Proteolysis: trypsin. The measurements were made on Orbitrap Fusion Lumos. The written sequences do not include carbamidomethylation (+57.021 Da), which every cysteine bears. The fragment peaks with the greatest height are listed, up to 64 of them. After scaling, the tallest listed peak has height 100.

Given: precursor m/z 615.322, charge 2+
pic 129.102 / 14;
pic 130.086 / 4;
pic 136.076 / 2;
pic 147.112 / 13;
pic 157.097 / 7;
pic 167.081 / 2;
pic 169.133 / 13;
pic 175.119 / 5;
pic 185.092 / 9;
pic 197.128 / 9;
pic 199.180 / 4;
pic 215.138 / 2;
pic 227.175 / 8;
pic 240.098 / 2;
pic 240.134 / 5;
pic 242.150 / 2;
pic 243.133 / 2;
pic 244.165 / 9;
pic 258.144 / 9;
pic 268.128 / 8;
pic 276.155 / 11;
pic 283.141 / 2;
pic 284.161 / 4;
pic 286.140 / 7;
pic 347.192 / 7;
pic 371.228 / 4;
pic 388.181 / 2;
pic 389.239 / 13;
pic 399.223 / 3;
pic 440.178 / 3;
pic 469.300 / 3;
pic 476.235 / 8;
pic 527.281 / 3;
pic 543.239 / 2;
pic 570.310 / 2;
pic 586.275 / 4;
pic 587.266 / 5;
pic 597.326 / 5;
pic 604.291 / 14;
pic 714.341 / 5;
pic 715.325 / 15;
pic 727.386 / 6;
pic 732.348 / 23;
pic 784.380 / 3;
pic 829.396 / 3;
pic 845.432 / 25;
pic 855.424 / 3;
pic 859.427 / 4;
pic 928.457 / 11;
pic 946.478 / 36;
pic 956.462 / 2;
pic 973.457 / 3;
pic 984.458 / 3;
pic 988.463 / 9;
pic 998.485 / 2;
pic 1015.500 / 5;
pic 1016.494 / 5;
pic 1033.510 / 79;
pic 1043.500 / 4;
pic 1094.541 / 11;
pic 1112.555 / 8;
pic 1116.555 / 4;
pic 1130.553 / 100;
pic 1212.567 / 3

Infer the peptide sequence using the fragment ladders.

Taking the precursor at m/z 615.322 with its charge of 2+, we get a neutral mass of 1228.629 Da.

Reading the y ions from the C-terminus, with water plus a proton (19.018) as the start:
y1 147.112: +128.094 = K
y2 276.155: +129.043 = E
y3 347.192: +71.037 = A
y4 476.235: +129.043 = E
y5 604.291: +128.056 = Q
y6 732.348: +128.057 = Q
y7 845.432: +113.084 = L/I
y8 946.478: +101.046 = T
y9 1033.510: +87.032 = S
y10 1130.553: +97.043 = P
Interval from the last y ion to the full peptide (MH+): 99.08 = V

b series, N-terminal residue first, counted from a proton (1.007):
b2 197.128: +196.121 = a mass that would fit P + V
b3 284.161: +87.033 = S

The peptide that matches is VPSTLQQEAEK, with a calculated mass of 1228.630 Da. The mass differences alone cannot distinguish L from I.

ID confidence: near certain, 99%
Explained peaks: y1-H2O = 129.102; y1-NH3 = 130.086; y1 = 147.112; internal PS-CO = 157.097; internal PS-H2O = 167.081; a2 = 169.133; internal PS = 185.092; b2 = 197.128; internal TL = 215.138; internal LQ = 242.150; y2-H2O = 258.144; internal PST-H2O = 268.128; y2 = 276.155; b3 = 284.161; internal PST = 286.140; y3 = 347.192; internal PSTL = 399.223; y4 = 476.235; internal PSTLQ = 527.281; y5-H2O = 586.275; y5-NH3 = 587.266; y5 = 604.291; y6-H2O = 714.341; y6-NH3 = 715.325; y6 = 732.348; y7 = 845.432; y8 = 946.478; y9-H2O = 1015.500; y9-NH3 = 1016.494; y9 = 1033.510; y10-H2O = 1112.555; y10 = 1130.553